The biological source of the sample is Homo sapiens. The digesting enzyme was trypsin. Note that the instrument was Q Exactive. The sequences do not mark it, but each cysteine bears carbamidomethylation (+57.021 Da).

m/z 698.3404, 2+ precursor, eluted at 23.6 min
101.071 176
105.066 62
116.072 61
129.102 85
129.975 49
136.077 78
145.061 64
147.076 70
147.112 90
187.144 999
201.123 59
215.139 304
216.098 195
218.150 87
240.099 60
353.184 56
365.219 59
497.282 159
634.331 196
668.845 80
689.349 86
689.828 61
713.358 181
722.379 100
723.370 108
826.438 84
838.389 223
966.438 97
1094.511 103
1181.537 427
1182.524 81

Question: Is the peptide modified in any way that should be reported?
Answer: Modifications to report: none.

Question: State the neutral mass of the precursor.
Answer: Neutral mass = 2 × (m/z − 1.00728) = 1394.666 Da.

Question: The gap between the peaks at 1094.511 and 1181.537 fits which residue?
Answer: Difference 87.026, in line with serine (S) (residue mass 87.032).

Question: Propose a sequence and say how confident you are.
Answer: TLSGAQDSEAAFAK
Chance of being right: 99%
Not ruled out: none close

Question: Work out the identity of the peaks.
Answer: a2+ 187.144 | y12+ 1181.537 | b2+ 215.139 | y8+ 838.389 | int SGA 216.098 | immonium Q 101.071 | y7+ 723.370 | y11+ 1094.511 | y9+ 966.438 | y1+ 147.112 | y2+ 218.150 | parent-H2O++ 689.349 | y1-H2O+ 129.102 | int SG 145.061 | parent-NH3++ 689.828 | y3+ 365.219 | y2-NH3+ 201.123 | y7-H2O++ 353.184

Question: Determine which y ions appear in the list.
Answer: y1, y2, y3, y7, y8, y9, y11 and y12.

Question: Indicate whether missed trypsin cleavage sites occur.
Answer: No site was missed.